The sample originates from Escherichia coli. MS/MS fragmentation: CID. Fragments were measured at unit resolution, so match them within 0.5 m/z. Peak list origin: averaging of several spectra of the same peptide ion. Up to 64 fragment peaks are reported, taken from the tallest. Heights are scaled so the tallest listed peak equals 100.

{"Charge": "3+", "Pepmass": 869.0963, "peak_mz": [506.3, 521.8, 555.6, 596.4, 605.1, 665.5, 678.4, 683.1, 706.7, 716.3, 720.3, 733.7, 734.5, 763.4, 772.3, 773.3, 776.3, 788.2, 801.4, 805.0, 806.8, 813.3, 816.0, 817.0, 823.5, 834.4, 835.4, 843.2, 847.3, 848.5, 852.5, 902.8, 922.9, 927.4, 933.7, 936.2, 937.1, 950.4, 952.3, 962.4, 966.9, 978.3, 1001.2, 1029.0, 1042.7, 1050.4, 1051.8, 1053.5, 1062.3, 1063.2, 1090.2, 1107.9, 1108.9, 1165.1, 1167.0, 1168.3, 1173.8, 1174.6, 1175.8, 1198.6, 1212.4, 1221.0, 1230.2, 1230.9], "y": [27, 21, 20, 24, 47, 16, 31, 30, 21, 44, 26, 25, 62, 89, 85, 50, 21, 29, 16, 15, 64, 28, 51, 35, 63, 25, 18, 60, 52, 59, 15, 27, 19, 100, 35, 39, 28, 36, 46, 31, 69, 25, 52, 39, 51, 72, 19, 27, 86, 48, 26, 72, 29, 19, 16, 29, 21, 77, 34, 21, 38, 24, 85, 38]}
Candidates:
  MITHISPLGSMDM[Oxidation]LSQLEVDMLK	tentative
  MITHISPLGSM[Oxidation]DMLSQLEVDMLK	tentative
  M[Oxidation]ITHISPLGSMDMLSQLEVDMLK	speculative
Positional isomers that this scan does not fully resolve.
Protein's organism: Escherichia coli
Marked peaks for the first candidate: {"506.3": "y4", "605.1": "y5", "683.1": "b6", "706.7": "b13-H2O^2", "772.3": "b14^2", "816.0": "b15^2", "847.3": "y7", "936.2": "b17^2", "950.4": "b9", "962.4": "y17^2", "1001.2": "b18^2", "1050.4": "b19^2", "1062.3": "y9", "1063.2": "y9 isotope", "1107.9": "b20^2", "1168.3": "b11", "1173.8": "b21^2", "1221.0": "b22-H2O^2", "1230.2": "b22^2"}